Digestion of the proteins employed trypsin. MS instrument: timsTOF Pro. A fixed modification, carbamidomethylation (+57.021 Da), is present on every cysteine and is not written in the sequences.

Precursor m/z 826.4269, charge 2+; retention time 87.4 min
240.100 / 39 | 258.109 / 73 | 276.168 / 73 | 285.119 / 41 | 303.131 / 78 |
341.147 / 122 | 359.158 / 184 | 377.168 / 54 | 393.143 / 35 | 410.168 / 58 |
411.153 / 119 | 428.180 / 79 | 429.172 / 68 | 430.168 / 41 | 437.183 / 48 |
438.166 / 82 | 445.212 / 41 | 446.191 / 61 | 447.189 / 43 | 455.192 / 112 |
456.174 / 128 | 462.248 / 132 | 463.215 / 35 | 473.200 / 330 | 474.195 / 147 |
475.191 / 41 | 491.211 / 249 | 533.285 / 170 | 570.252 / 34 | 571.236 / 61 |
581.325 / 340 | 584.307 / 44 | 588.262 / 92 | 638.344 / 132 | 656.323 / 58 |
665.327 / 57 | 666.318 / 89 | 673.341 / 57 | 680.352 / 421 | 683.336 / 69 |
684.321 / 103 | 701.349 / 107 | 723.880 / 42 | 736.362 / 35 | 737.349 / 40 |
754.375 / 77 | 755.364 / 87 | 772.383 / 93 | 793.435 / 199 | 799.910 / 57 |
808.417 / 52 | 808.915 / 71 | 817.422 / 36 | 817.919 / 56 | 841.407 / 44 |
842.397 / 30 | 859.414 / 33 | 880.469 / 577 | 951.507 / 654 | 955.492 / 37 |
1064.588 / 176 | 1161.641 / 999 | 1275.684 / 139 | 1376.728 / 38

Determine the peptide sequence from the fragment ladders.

Precursor record: m/z 826.4269 | charge 2+ | neutral mass 1650.839 Da.

From a start of water plus a proton (19.018), the y ions read from the C-terminal end:
y2 276.168: +257.150 = tentatively E + K, or R + T, order unknown
y3 462.248: +186.080 = W
y4 533.285: +71.037 = A
y5 680.352: +147.067 = F
y6 793.435: +113.083 = L/I
y7 880.469: +87.034 = S
y8 951.507: +71.038 = A
y9 1064.588: +113.081 = L/I
y10 1161.641: +97.053 = P
y11 1275.684: +114.043 = N
y12 1376.728: +101.044 = T
Taking the last y ion from MH+ leaves 275.12 = tentatively F + Q, or K + M(+15.99), order unknown

b series (read from the N-terminus; start 1.007, a proton):
b? 377.168: +376.161 = a gap, left open
b? 491.211: +114.043 = N
b? 588.262: +97.051 = P
b? 701.349: +113.087 = L/I
b? 772.383: +71.034 = A
b? 859.414: +87.031 = S

These steps get as far as [275.12 Da]TNPLASLFAW[257.150 Da], leaving the gaps open. L = Leu or Ile.

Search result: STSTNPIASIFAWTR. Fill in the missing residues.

275.12 = STS (calculated 275.112)
257.150 = TR (calculated 257.149)
The whole peptide comes to 1650.837 Da, against 1650.839 measured.

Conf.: 99%
Interpreted peaks: 258.109 (b3-H2O), 276.168 (y2), 285.119 (int. STN-H2O), 303.131 (int. STN), 359.158 (b4-H2O), 377.168 (b4), 462.248 (y3), 463.215 (a5), 473.200 (b5-H2O), 491.211 (b5), 533.285 (y4), 570.252 (b6-H2O), 571.236 (b6-NH3), 581.325 (y10^2), 588.262 (b6), 638.344 (y11^2), 680.352 (y5), 683.336 (b7-H2O), 684.321 (b7-NH3), 701.349 (b7), 723.880 (y13-NH3^2), 754.375 (b8-H2O), 755.364 (b8-NH3), 772.383 (b8), 793.435 (y6), 817.422 (precursor-H2O^2), 817.919 (precursor-NH3^2), 841.407 (b9-H2O), 842.397 (b9-NH3), 859.414 (b9), 880.469 (y7), 951.507 (y8), 1064.588 (y9), 1161.641 (y10), 1275.684 (y11), 1376.728 (y12)